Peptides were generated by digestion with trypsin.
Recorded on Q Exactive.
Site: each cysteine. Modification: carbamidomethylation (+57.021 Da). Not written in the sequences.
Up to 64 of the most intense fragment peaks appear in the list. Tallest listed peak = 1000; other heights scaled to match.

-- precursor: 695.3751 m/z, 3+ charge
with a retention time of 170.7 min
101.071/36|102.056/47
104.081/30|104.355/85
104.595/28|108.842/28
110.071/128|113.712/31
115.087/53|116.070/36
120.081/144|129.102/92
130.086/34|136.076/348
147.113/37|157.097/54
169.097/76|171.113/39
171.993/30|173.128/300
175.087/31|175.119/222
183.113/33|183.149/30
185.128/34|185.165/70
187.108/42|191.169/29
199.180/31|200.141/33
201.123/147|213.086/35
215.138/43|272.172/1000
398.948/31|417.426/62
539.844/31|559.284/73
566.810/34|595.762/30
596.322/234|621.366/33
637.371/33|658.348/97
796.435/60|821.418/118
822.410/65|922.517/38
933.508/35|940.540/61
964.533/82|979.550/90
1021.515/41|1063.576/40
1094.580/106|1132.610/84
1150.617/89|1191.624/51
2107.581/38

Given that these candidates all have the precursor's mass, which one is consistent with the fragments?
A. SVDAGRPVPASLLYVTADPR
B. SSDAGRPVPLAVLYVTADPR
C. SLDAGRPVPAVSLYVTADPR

SLDAGRPVPAVSLYVTADPR (C). The counts of b and y ions that match are 7 for A, 6 for B and 13 for C.

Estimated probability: 99%
Peak identities:
- imm Y, 136.076
- int. PA, 169.097
- int. AV, 171.113
- a2, 173.128
- y1, 175.119
- b2-H2O, 183.113
- int. VS, 187.108
- b2, 201.123
- int. DP, 213.086
- y2, 272.172
- y5, 559.284
- b12-H2O^2, 566.810
- y11^2, 596.322
- y6, 658.348
- b8, 796.435
- y7, 821.418
- y18-H2O^2, 933.508
- b10, 964.533
- y9, 1021.515
- b11, 1063.576
- b12-H2O, 1132.610
- b12, 1150.617
- y11, 1191.624